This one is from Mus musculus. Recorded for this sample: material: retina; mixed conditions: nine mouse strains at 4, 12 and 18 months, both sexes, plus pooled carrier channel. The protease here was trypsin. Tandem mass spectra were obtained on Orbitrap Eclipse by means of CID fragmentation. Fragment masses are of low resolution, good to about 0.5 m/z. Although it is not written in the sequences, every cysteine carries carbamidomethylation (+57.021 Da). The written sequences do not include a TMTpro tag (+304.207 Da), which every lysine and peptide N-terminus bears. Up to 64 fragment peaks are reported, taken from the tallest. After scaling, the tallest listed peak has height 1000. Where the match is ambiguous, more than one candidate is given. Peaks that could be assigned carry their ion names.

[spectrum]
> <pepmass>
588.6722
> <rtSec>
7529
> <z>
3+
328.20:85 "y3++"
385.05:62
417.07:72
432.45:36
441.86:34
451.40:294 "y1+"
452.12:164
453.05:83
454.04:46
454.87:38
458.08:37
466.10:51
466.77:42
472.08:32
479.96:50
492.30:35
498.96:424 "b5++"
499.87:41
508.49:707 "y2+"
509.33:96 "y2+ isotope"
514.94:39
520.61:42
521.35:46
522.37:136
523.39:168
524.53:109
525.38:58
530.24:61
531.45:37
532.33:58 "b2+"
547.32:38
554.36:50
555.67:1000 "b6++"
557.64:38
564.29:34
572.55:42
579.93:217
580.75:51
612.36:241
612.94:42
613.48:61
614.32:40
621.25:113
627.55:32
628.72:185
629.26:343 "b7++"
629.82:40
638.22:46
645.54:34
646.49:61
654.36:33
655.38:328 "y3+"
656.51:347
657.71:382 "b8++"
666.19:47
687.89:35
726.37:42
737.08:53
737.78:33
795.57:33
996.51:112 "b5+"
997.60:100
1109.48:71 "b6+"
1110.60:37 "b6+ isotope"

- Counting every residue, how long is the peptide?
  It contains 9 residues.

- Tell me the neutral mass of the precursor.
  The m/z less the proton mass (1.00728), all multiplied by 3, is 1762.995 Da.

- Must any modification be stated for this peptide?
  None to report.

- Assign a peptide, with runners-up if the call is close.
  QVWDYLFGK
Probability: 0.99